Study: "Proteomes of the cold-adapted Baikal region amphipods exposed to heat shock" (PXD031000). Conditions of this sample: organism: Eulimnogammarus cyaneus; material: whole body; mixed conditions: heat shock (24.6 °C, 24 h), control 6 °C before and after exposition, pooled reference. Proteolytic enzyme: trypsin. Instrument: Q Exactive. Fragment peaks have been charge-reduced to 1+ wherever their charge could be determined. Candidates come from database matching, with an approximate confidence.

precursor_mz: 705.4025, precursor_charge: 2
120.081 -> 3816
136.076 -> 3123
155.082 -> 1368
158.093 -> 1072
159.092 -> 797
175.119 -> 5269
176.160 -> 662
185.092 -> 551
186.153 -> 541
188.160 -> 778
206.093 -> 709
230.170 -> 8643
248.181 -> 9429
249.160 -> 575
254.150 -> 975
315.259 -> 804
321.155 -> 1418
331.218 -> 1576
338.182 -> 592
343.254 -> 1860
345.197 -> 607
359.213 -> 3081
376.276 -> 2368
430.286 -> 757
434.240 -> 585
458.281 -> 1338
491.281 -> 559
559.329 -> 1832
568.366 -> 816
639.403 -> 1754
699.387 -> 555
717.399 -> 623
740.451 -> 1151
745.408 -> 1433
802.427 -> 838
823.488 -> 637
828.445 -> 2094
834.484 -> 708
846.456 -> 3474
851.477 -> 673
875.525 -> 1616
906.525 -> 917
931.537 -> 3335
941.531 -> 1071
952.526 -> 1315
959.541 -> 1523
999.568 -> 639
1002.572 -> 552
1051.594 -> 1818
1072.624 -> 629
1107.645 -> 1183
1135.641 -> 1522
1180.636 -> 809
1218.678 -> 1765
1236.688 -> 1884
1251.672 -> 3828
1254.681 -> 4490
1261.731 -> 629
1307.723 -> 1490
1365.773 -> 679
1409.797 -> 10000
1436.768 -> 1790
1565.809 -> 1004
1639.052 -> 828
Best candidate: [+229.1629]-EVTWTILYR (very high, 99%)
Mods: a TMT 6/10/11-plex tag on the N-terminus
Elemental formula: C64[13C]4H105N14[15N]O17
Theoretical neutral mass: 1408.7917 Da
Share of listed intensity explained: 47%
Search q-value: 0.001
Neutral mass: 1408.790 Da
Stretches of unproven order: none
Peak labels:
136.076 → immonium Y
158.093 → y1-NH3
159.092 → immonium W
175.119 → y1
230.170 → cleaved tag
321.155 → y2-NH3
331.218 → a1
338.182 → y2
359.213 → b1
430.286 → a2
434.240 → y3-NH3
458.281 → b2
559.329 → b3
745.408 → b4
828.445 → b5-H2O
846.456 → b5
851.477 → y6
941.531 → b6-H2O
952.526 → y7
959.541 → b6
1051.594 → y8
1072.624 → b7
1409.797 → p